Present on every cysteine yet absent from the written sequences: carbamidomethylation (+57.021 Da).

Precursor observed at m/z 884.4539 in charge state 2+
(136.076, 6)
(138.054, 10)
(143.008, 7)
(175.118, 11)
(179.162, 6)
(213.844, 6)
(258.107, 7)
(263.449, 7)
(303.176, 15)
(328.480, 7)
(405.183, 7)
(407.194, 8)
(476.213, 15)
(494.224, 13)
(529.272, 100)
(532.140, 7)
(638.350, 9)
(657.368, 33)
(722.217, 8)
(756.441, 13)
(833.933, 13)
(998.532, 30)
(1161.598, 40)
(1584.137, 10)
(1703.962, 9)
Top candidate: TSSFAIYNQVKPEQR
Confidence in the match: 0.99
Other possibilities: none found
PTMs: none; Chemical formula: C78H122N22O25; Bonds covered: 9 of 14; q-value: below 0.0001; Source protein: Xaa-Pro aminopeptidase 1 (TRIADDRAFT_64367, B3SBN7); Location: 320-334; Precursor neutral mass: 1766.893 Da; Residues the ladder does not order: S2-A5, N8-Q9, P12-E13
Marked peaks: 175.118 = y1, 303.176 = y2, 529.272 = y4, 657.368 = y5, 756.441 = y6, 998.532 = y8, 1161.598 = y9, 833.933 = y14^2+, 494.224 = b5, 258.107 = b3-H2O, 405.183 = b4-H2O, 476.213 = b5-H2O, 136.076 = immonium Y

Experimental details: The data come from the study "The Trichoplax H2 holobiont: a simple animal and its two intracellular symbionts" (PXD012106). The sample was prepared from Trichoplax sp. H2. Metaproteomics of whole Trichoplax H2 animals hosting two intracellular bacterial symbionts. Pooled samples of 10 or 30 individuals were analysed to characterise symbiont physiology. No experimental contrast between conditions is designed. Recorded for this sample: material: whole animals. Proteolysis: trypsin. How were the spectra acquired? On Q Exactive, using HCD.